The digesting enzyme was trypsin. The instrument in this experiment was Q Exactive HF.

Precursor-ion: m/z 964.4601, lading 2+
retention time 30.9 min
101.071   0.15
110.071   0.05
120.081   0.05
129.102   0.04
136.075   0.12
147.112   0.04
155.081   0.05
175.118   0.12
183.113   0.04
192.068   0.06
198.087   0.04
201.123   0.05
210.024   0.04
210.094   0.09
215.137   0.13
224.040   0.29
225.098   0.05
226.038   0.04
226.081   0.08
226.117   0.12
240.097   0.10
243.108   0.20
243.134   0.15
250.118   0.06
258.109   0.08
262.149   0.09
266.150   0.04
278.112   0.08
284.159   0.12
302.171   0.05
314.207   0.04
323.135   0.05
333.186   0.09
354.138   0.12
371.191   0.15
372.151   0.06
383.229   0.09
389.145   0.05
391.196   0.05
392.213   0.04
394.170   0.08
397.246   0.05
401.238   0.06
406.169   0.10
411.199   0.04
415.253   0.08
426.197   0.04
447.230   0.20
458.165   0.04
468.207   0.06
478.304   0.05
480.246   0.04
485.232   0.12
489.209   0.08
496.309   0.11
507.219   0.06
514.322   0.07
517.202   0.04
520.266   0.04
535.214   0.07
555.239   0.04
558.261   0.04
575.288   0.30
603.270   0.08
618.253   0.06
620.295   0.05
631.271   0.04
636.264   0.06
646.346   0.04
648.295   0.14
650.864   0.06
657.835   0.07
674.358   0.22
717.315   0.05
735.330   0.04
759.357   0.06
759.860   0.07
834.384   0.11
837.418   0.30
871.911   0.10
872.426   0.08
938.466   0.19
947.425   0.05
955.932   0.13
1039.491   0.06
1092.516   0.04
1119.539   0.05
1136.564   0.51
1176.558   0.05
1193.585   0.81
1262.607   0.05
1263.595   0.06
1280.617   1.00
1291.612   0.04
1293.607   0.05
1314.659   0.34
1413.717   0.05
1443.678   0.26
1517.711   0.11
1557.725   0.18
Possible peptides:
1. IEQNYSGPTTYVQNASR | almost certain
Formula: C82H126N24O30
Theoretical neutral mass: 1926.9072 Da
Cleavages seen: 15 of 16
Observed mass: 1926.906 Da
Peak identities: 101.071 (Q immonium), 136.075 (Y immonium), 155.081 (internal GP), 175.118 (y1), 215.137 (a2), 240.097 (internal EQ-H2O), 243.108 (internal QN), 243.134 (b2), 250.118 (internal NY-CO), 258.109 (internal EQ), 262.149 (y2), 278.112 (internal NY), 333.186 (y3), 354.138 (internal EQN-H2O), 371.191 (b3), 372.151 (internal EQN), 391.196 (internal YVQ), 406.169 (internal QNY), 447.230 (y4), 468.207 (b4-NH3), 485.232 (b4), 520.266 (y9++), 535.214 (internal EQNY), 558.261 (y5-NH3), 575.288 (y5), 631.271 (b5-NH3), 648.295 (b5), 674.358 (y6), 717.315 (b6-H2O), 735.330 (b6), 834.384 (y15-H2O++), 837.418 (y7), 938.466 (y8), 1119.539 (y10-NH3), 1136.564 (y10), 1176.558 (y11-NH3), 1193.585 (y11), 1262.607 (y12-H2O), 1263.595 (y12-NH3), 1280.617 (y12), 1443.678 (y13), 1557.725 (y14)